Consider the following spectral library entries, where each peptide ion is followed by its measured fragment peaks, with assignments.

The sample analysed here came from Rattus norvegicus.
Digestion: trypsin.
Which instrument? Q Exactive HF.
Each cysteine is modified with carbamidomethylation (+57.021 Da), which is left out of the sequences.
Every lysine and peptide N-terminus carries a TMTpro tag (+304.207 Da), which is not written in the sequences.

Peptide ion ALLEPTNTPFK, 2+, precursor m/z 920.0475
110.071	5.94
120.081	27.34 immonium F
136.076	9.08
138.055	3.80
157.134	3.33
175.119	3.20
230.077	5.20
230.170	20.30
232.177	4.42
233.180	9.22
305.215	17.08 tag ion
323.225	25.34
348.257	10.06 a1
376.252	39.36 b1
388.288	5.94
392.248	5.30
414.199	4.97 internal-PTNT
450.317	3.50
451.320	69.92 y1
461.341	5.52 a2
475.320	7.57
489.336	43.60 b2
550.389	27.86
574.425	5.57 a3
588.405	5.59
598.389	4.01 y2
602.420	41.31 b3
645.426	7.97
694.440	2.89
695.442	99.61 y3
703.468	11.49 a4
730.460	3.34
731.463	100.00 b4
796.490	19.96 y4
808.402	3.00
808.489	5.58
828.516	2.96 b5
929.562	6.09 b6
948.496	5.60
953.514	7.61
1011.582	5.33 y6
1043.606	13.09 b7
1081.556	3.48
1090.622	6.97 y7-H2O
1091.609	5.85 y7-NH3
1100.661	4.79
1108.633	76.32 y7
1116.660	3.87 a8
1126.643	4.43 b8-H2O
1144.655	18.44 b8
1153.606	5.77
1219.667	8.32 y8-H2O
1237.676	10.83 y8
1350.760	7.68 y9
1388.778	3.44 b10
1463.845	6.94 y10
1534.888	3.74
1609.924	4.29
1660.937	4.83
1664.950	11.53
1677.955	24.62
1682.969	49.15
1820.064	28.78
1839.089	79.00 p
Confidence: 99%

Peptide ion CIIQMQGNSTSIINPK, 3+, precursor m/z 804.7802
110.071	9.92
120.081	11.05
136.076	5.49
159.092	3.21
169.134	4.77
175.119	6.51
197.128	6.04
230.170	8.48
233.180	3.25
260.106	5.34 internal-QM
305.215	10.93 tag ion
310.213	3.35
323.225	9.69
388.288	6.76
418.298	5.02
440.284	3.69
451.320	35.21 y1
465.245	10.58 b1
546.358	3.43
547.371	5.53
548.373	100.00 y2
564.404	7.54
578.329	24.63 b2
628.363	3.86
635.442	8.21
644.406	3.08 y3-H2O
645.388	3.80 y3-NH3
662.416	34.45 y3
673.385	5.49
690.412	3.17
691.414	56.40 b3
763.500	5.52
775.500	21.33 y4
786.471	4.07
791.476	3.24 a4
818.468	3.49
819.472	66.50 b4
886.569	4.32
888.585	3.56 y5
926.564	8.28
927.444	4.17
930.409	3.41
950.512	36.35 b5
975.616	5.16 y6
989.475	3.15
997.602	3.60
1074.512	3.52
1078.572	28.61 b6
1084.634	8.06
1135.593	19.36 b7
1197.717	3.12
1249.636	7.28 b8
1319.644	3.93 b9-NH3
1336.668	19.46 b9
1471.693	4.02
1489.710	5.28
1506.738	5.06 b11-H2O
1649.826	8.36
1748.901	3.65
1835.928	5.62
1867.005	8.07
1982.995	4.64
2256.250	5.58
2412.355	17.76
Confidence: 99%

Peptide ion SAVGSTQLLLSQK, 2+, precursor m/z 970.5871
138.055	1.18
230.170	7.73
232.177	1.46
233.180	4.14
305.214	7.53 tag ion
357.177	1.18
388.288	3.56
392.246	9.75 b1
435.289	2.45 a2
445.273	1.16 b2-H2O
451.320	17.22 y1
463.283	12.99 b2
534.357	4.05 a3
562.352	19.69 b3
579.378	10.19 y2
619.373	6.02 b4
666.411	30.27 y3
678.410	1.62 a5
688.394	1.30 b5-H2O
706.405	7.87 b5
779.496	19.68 y4
789.441	3.39 b6-H2O
807.453	7.26 b6
824.479	1.90
891.484	1.24
892.578	13.89 y5
907.517	3.12 a7
917.501	4.96 b7-H2O
935.511	20.73 b7
1005.664	8.09 y6
1020.601	3.28 a8
1030.582	1.78 b8-H2O
1048.596	29.15 b8
1118.643	1.20
1133.721	4.93 y7
1143.668	1.63 b9-H2O
1161.680	28.61 b9
1222.702	2.61
1234.768	3.82 y8
1246.775	1.28 a10
1274.765	17.22 b10
1321.800	2.58 y9
1343.786	2.71 b11-H2O
1361.799	7.05 b11
1378.822	12.38 y10
1471.845	2.63 b12-H2O
1477.894	3.59 y11
1489.854	2.95 b12
1507.870	1.26
1548.931	3.29 y12
1554.880	1.38
1635.961	3.83
1692.985	1.21
1707.993	1.42
1711.003	4.05
1750.021	1.17
1762.016	4.30
1767.029	7.24
1780.032	19.81
1784.045	45.19
1895.153	1.60
1905.144	1.80
1922.156	6.05
1940.166	100.00 p
Confidence: 99%

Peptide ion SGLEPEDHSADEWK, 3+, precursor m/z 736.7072
110.071	74.95 immonium H
225.098	11.93 internal-HS
230.170	12.47
233.180	4.86
253.093	7.34 internal-DH
305.214	8.95 tag ion
342.129	15.86 internal-PED
388.288	4.65
392.246	8.21 b1
449.268	7.78 b2
451.193	6.70
451.320	40.04 y1
479.189	4.82 internal-PEDH
534.357	6.57 a3
562.352	22.36 b3
637.399	37.77 y2
663.401	10.73 a4
690.393	5.21
691.394	100.00 b4
748.431	8.84 y3-H2O
752.285	7.98
766.441	30.25 y3
881.328	5.25
881.468	32.37 y4
917.490	18.92 b6
952.508	37.55 y5
1007.580	4.98
1014.981	5.09
1015.470	9.22
1032.517	89.84 b7
1039.538	47.36 y6
1141.580	19.79 a8
1158.585	7.33 y7-H2O
1169.576	33.15 b8
1173.654	11.66
1176.597	22.78 y7
1210.603	7.23
1228.613	13.06 a9
1238.597	18.79 b9-H2O
1256.607	30.15 b9
1285.549	8.54
1291.624	10.14 y8
1309.635	9.94 b10-H2O
1327.645	6.63 b10
1357.581	5.14
1361.597	9.13
1369.775	4.11
1424.661	9.31 b11-H2O
1442.672	39.84 b11
1499.707	9.65 y10-H2O
1517.719	28.37 y10
1543.720	7.09 a12
1553.703	5.74 b12-H2O
1571.714	26.90 b12
1757.794	5.83 b13
1887.831	4.61
1977.945	6.51
2033.963	15.72
2046.968	21.40
2051.983	43.21
2189.093	22.39
2207.103	42.85
2456.335	4.25
2492.358	6.51
Confidence: 99%

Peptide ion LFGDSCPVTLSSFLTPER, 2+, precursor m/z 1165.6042
138.055	1.91
175.119	6.40 y1
230.170	5.43
233.180	2.71
305.214	7.10 tag ion
384.188	4.00 y3-NH3
390.304	7.79 a1
401.214	6.30 y3
418.298	19.56 b1
451.320	2.07
453.198	2.57
502.262	3.35 y4
565.367	7.59 b2
567.312	2.34
615.347	2.19 y5
622.388	2.50 b3
651.436	2.58
737.416	15.21 b4
737.512	2.16
762.414	2.15 y6
824.446	3.61 b5
849.446	2.98 y7
936.478	6.99 y8
956.483	5.12 a6
966.468	1.90 b6-H2O
984.478	11.68 b6
1049.563	3.63 y9
1101.590	7.35
1136.522	7.79
1150.610	3.49 y10
1150.708	2.20
1180.599	5.45 b8
1263.637	2.82 b9-H2O
1281.648	4.32 b9
1294.763	2.30
1302.702	2.48
1346.733	19.49 y12
1376.722	3.09 b10-H2O
1394.731	1.95 b10
1506.763	5.04 y13
1508.857	5.07
1549.769	2.46
1591.894	4.52
1593.795	27.73 y14
1609.905	6.78
1690.959	3.71
1708.817	2.87 y15
1708.972	3.93
1765.842	9.19 y16
1792.838	2.12
1856.041	2.21
1912.911	13.10 y17
2025.998	2.11
2101.040	2.29
2156.066	3.59
2170.069	18.32
2174.080	20.37
2286.174	4.29
2312.192	7.15
2330.201	100.00 p
2844.437	4.13
3320.721	2.69
3334.728	6.34
3338.740	12.02
Confidence: 99%

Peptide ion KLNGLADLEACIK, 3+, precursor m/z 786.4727
110.071	42.19
175.119	8.96
230.170	24.00
232.177	5.93
233.180	9.87
305.214	14.75 tag ion
323.225	49.90
388.288	5.04
418.299	8.44
451.320	47.17 y1
564.404	18.64 y2
609.390	5.11
724.435	27.95 y3
737.517	12.60 b1
795.472	33.60 y4
838.407	5.09
850.601	6.40 b2
924.516	17.40 y5
964.643	12.02 b3
1021.665	16.85 b4
1037.600	15.32 y6
1106.754	17.18 a5
1122.702	5.31
1134.750	26.61 b5
1152.626	10.93 y7
1159.680	11.03
1165.696	12.31
1205.785	21.44 b6
1223.665	8.72 y8
1320.814	100.00 b7
1402.813	5.03
1405.903	6.24 a8
1433.899	26.71 b8
1457.814	28.97
1507.865	6.84
1534.948	6.83 a9
1544.921	5.74 b9-H2O
1562.941	48.65 b9
1633.979	21.65 b10
1668.871	8.51
1684.942	28.21
1703.001	9.61
1766.016	9.77 a11
1780.959	5.70
1794.008	16.55 b11
1822.002	10.37
1876.013	8.07
1892.032	8.83
1949.063	6.14
1991.096	11.31
2036.133	6.42
2053.202	5.30
2104.177	12.01
2128.243	5.19
2179.253	7.12
2183.269	9.83
2196.271	44.57
2200.284	74.91
2241.239	7.72
2339.391	10.76
2356.416	70.08
3447.833	7.27
3604.896	11.12
3614.933	21.79
Confidence: 99%